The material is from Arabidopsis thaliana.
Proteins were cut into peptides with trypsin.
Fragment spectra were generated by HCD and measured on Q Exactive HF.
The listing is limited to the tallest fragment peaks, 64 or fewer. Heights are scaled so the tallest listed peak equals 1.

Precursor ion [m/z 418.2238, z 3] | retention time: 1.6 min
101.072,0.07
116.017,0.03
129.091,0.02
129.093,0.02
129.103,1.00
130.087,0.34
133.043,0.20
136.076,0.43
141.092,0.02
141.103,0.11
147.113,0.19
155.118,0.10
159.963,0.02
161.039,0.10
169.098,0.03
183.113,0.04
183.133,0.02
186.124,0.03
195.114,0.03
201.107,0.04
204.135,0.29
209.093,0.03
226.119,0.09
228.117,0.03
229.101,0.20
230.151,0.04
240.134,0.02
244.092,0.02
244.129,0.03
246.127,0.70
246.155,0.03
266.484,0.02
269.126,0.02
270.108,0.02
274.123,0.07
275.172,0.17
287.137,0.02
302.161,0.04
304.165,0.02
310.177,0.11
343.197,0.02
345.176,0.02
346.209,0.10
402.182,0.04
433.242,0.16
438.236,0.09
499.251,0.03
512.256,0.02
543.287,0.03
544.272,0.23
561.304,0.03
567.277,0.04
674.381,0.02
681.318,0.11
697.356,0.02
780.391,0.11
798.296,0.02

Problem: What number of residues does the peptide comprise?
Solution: Residue count: 11.

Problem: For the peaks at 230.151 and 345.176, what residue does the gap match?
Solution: The spacing comes out at 115.025. That corresponds to aspartate (D), residue mass 115.027.

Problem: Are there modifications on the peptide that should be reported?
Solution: Nope.

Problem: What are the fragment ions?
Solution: y1-H2O at 129.103, y1-NH3 at 130.087, Imm-Y at 136.076, y1 at 147.113, b2 at 230.151, y2 at 310.177, internal DKV at 343.197, b3 at 345.176, y4 at 438.236, y9(2+) at 512.256, y5 at 567.277, y6 at 681.318, y7 at 780.391

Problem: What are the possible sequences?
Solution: TKDKVNEGAYK
Estimated confidence: near certain, 99%

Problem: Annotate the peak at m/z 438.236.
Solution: m/z 438.236, ion y4, the last 4 residues (GAYK), charge 1+.

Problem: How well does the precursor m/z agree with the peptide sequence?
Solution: m/z calculated: 418.2226. Resulting error: +2.9 ppm.

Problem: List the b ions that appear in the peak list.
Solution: b2 and b3.

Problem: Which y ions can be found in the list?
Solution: y1, y2, y4, y5, y6, y7 and y9.